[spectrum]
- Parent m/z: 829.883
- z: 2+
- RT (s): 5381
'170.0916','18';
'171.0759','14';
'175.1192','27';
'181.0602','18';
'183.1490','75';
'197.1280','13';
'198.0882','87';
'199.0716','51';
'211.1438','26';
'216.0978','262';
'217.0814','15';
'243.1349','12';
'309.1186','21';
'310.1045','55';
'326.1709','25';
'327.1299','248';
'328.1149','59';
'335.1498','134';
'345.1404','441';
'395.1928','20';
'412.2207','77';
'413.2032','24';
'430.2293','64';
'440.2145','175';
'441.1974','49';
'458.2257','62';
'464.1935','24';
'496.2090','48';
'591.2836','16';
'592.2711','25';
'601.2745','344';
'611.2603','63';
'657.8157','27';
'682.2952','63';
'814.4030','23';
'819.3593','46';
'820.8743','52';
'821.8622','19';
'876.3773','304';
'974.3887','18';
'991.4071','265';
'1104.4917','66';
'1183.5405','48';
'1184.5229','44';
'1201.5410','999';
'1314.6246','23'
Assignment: QSEIPLN[+0.9840]GHAFEC[+57.0215]R, probability 0.99
Theoretical neutral mass: 1657.7519 Da | Backbone bonds with an ion: 12 of 13 | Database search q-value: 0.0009 | Source protein: Methylcrotonoyl-CoA carboxylase subunit alpha, mitochondrial (mccc-1, O45430) | Location: 342-355 | Protein's organism: Caenorhabditis elegans | Measured neutral mass: 1657.751 Da | Residues whose order the peaks leave open: Q1-S2
Identified fragments: y_1 = 175.1192 | int IP-CO = 183.1490 | b_2-H2O = 198.0882 | b_2-NH3 = 199.0716 | int IP = 211.1438 | b_2 = 216.0978 | int SE = 217.0814 | int EI = 243.1349 | int PLN[+0.9840] = 326.1709 | b_3-H2O = 327.1299 | b_3-NH3 = 328.1149 | y_2 = 335.1498 | b_3 = 345.1404 | a_4 = 430.2293 | b_4-H2O = 440.2145 | b_4-NH3 = 441.1974 | b_4 = 458.2257 | y_3 = 464.1935 | y_8 2+ = 496.2090 | y_10-H2O 2+ = 592.2711 | y_10 2+ = 601.2745 | y_4 = 611.2603 | y_11 2+ = 657.8157 | y_5 = 682.2952 | y_6 = 819.3593 | p-H2O 2+ = 820.8743 | y_7 = 876.3773 | y_8 = 991.4071 | y_9 = 1104.4917 | y_10-H2O = 1183.5405 | y_10-NH3 = 1184.5229 | y_10 = 1201.5410 | y_11 = 1314.6246

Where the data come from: The sample originates from Caenorhabditis elegans. Recorded for this sample: material: whole animals, neuronal proteins labelled by TurboID; genotype: pkc-1(nj3) loss of function; pan-neuronal TurboID; time: young adult; extract: streptavidin-enriched proteins, total peptides. The peptides result from digestion with trypsin. Fragmentation was carried out by HCD, with Q Exactive HF as the instrument.